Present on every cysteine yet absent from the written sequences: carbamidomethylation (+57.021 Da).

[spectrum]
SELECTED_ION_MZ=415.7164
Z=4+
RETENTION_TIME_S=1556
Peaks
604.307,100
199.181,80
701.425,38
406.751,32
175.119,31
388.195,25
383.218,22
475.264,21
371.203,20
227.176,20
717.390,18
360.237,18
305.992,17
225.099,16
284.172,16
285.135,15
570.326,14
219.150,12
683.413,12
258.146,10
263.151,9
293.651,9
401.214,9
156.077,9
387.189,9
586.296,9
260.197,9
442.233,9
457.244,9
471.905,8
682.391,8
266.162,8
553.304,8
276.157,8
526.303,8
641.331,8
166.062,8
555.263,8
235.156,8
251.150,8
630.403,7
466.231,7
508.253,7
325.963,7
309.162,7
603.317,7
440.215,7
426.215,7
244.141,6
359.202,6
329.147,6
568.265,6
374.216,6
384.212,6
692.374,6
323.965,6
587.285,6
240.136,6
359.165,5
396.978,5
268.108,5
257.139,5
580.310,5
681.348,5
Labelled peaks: 219.150 a2, 257.139 y7+++, 266.162 y2-H2O, 284.172 y2, 371.203 y3, 426.215 y11+++, 471.905 y12+++, 587.285 b10-NH3++, 641.331 y6
Peptide matches: {"VFHEQLHQGNVSHK": 0.90}
Elemental formula: C73H110N24O21
Error: +5.3 ppm
Bond coverage: 6 of 13
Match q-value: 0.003
Observed mass: 1658.836 Da

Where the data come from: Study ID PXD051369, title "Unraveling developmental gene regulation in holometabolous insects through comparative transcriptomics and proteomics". Sample species: Bombyx mori. The sample: material: whole animal; time: pupa, day 3 post-pupation; stage: pupa. For digestion, trypsin was used. The peptide ions were fragmented by HCD; the mass spectrometer was Orbitrap Exploris 480.